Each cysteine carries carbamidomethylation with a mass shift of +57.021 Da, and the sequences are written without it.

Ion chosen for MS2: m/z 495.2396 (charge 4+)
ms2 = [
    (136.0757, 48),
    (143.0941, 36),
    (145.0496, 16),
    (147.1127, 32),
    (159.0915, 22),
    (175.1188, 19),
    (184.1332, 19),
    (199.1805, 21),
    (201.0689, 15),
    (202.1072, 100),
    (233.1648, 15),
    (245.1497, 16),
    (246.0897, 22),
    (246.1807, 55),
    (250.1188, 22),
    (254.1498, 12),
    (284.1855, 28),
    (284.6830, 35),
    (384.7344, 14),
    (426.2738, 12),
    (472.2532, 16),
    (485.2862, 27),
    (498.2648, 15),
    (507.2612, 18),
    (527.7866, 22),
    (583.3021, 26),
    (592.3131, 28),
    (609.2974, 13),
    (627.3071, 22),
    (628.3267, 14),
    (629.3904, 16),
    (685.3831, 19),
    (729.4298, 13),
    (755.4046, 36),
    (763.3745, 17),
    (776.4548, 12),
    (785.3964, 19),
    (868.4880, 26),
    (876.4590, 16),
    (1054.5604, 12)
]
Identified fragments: 136.0757 immonium Y, 147.1127 y1, 159.0915 immonium W, 246.0897 b2, 246.1807 y2, 498.2648 y4, 527.7866 y8++, 583.3021 y9-H2O++, 592.3131 y9++, 609.2974 y5-H2O, 627.3071 y5, 755.4046 y6, 785.3964 y13++, 868.4880 y7, 1054.5604 y8
Top hit: MNYSDAIEWLKEHDVK, probability 0.99
Modifications: none
Elemental formula: C88H132N22O28S
Intensity explained: 42%
Backbone bonds with an ion: 10 of 15
Neutral mass: 1976.929 Da

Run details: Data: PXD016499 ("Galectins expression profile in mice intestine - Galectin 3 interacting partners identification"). Derived from Mus musculus. The peptides come from proteins digested with trypsin. Peptides were fragmented with HCD.